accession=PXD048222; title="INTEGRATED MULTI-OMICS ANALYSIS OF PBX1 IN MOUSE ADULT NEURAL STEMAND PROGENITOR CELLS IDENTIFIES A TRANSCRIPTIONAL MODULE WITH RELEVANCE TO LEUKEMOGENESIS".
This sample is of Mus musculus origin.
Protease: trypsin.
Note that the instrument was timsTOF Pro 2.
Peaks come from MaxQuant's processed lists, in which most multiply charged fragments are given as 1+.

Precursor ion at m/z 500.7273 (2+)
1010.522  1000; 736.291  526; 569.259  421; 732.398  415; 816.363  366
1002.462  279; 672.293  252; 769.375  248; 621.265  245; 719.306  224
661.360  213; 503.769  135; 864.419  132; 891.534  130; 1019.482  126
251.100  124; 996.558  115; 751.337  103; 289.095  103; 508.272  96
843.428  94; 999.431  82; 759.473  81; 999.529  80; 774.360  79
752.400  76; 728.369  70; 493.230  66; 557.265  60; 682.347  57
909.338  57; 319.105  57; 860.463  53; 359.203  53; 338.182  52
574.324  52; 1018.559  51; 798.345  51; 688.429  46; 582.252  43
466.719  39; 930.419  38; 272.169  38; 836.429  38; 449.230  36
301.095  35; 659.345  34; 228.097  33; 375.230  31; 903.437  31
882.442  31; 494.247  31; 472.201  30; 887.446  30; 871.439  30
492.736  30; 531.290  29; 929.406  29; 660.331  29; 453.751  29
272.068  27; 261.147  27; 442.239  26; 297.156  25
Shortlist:
1. AC[Carbamidomethyl]SLPHC[Carbamidomethyl]R, probability 0.90
Elemental formula: C39H65N15O12S2
Calculated mass: 999.4379 Da
Precursor mass error: +2.2 ppm
Intensity explained: 12%
Measured neutral mass: 999.440 Da
Order not shown by the fragments: P5-R8
Annotated peaks:
| m/z | ion |
|---|---|
| 569.259 | y4 |
| 682.347 | y5 |
| 769.375 | y6 |
| 929.406 | y7 |
| 319.105 | b3 |
| 301.095 | b3-H2O |